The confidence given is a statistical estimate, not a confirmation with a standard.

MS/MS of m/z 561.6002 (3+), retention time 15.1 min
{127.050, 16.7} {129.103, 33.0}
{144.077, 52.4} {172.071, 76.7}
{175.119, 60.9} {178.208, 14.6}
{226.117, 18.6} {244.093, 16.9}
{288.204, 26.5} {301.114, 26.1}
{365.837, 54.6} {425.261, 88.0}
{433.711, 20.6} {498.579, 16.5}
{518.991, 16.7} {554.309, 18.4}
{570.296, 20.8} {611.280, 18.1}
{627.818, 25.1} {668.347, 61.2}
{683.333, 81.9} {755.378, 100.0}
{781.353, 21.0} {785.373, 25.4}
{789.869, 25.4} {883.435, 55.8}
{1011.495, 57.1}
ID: NGEQDKQQSNEHLR [99%]
Calculated monoisotopic mass: 1681.7768 Da
Error: +1.2 ppm
Share of listed intensity explained: 75%
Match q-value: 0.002
Observed mass: 1681.779 Da
Termini: one end was not made by the enzyme
Explained peaks: [(755.378, "y6"), (425.261, "y3"), (683.333, "y11-NH3²⁺"), (172.071, "b2"), (668.347, "y5"), (175.119, "y1"), (1011.495, "y8"), (883.435, "y7"), (144.077, "a2"), (288.204, "y2"), (301.114, "b3"), (627.818, "y10²⁺"), (570.296, "y9²⁺"), (433.711, "y7-NH3²⁺"), (554.309, "y4"), (244.093, "int(QD)")]

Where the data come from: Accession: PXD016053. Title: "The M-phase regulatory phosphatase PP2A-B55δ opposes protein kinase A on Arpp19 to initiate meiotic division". The sample was taken from Xenopus laevis. Enzymatic digestion was performed using trypsin. Acquisition instrument: Q Exactive Plus.